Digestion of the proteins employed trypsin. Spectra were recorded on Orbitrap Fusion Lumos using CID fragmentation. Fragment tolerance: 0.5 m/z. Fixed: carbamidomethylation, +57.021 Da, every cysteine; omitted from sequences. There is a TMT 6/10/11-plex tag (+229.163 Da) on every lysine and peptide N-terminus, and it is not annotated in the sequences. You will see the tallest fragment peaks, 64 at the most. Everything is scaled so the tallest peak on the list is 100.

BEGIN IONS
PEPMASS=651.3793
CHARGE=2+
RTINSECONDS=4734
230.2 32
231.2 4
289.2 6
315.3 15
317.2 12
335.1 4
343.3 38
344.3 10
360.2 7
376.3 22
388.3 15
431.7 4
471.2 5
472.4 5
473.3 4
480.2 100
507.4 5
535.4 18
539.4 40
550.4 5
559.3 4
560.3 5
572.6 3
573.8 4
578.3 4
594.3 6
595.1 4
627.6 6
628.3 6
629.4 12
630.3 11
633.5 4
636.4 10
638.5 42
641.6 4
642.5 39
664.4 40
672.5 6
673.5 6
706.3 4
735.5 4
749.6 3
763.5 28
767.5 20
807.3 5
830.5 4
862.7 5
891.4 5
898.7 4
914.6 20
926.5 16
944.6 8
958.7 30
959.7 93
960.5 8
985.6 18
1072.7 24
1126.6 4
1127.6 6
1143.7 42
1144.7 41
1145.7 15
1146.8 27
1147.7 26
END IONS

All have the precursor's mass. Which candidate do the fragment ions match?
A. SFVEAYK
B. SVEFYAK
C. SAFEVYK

Best fit: C
The b and y ions that match come to 6 for A, 4 for B and 12 for C.

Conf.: 0.99
Assigned peaks: a1 289.2, b1 317.2, a2 360.2, y1 376.3, b2 388.3, a3 507.4, b3 535.4, y2 539.4, a4 636.4, y3 638.5, precursor-H2O++ 642.5, b4 664.4, a5 735.5, y4-H2O 749.6, b5 763.5, y4 767.5, y5 914.6, b6 926.5, y6 985.6